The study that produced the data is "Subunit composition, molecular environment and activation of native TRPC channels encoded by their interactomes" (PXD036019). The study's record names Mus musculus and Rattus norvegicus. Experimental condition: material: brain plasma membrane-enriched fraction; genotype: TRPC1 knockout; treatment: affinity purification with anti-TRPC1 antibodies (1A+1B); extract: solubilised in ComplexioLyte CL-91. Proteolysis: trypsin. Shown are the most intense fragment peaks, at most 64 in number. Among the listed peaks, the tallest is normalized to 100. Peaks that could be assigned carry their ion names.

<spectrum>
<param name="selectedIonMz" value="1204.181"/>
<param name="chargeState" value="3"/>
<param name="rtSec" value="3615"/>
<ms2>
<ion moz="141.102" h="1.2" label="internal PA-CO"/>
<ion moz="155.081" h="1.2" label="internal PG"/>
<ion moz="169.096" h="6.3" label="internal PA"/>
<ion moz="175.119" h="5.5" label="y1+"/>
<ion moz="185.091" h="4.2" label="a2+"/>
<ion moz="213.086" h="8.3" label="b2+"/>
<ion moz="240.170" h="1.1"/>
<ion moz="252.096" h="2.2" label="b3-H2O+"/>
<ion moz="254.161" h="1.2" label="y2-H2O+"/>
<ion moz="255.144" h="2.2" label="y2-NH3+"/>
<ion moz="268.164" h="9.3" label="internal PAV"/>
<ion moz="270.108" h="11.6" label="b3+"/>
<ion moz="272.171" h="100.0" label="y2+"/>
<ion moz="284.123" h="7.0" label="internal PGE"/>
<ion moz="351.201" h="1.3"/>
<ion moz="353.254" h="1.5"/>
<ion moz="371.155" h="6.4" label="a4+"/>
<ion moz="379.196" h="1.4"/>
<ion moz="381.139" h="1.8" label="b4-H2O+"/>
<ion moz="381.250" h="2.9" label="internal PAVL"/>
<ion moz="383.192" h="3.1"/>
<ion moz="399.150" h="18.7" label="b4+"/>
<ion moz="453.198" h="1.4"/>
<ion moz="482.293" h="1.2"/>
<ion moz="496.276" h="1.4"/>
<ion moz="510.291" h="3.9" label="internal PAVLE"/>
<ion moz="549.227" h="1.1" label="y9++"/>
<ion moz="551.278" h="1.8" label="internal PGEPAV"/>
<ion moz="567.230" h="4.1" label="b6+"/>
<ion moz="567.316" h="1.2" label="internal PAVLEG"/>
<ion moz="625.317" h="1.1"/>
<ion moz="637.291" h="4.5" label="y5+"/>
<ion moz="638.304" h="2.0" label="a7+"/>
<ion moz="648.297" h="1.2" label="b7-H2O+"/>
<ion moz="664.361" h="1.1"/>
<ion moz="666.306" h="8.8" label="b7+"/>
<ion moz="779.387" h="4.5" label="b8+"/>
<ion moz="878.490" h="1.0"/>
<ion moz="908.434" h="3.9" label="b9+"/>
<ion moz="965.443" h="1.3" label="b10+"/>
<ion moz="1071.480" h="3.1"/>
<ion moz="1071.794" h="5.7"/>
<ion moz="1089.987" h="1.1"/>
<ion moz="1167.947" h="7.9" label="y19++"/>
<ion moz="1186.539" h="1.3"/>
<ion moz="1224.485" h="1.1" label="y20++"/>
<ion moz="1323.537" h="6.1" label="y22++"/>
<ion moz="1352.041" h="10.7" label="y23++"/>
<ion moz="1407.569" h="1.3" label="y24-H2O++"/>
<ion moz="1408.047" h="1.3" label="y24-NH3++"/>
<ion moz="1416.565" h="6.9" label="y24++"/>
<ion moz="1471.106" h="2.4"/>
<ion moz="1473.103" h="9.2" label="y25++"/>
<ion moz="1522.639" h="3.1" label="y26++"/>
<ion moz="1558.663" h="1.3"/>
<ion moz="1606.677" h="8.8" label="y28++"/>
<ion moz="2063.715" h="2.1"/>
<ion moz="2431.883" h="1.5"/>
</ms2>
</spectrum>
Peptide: DPGEPAVLEGPTLPC[+57.0215]C[+57.0215]YGRGEEESEEDSYDPR
ID confidence: probable
Other possibilities: none close
Modified residues: carbamidomethylation on C15 and carbamidomethylation on C16
Calculated monoisotopic mass: 3609.5148 Da
Share of listed intensity explained: 89%
Order not fixed by the main ion series: D1-P2, P5-A6, P11-T12, P14-E23, S24-D27, S28-D30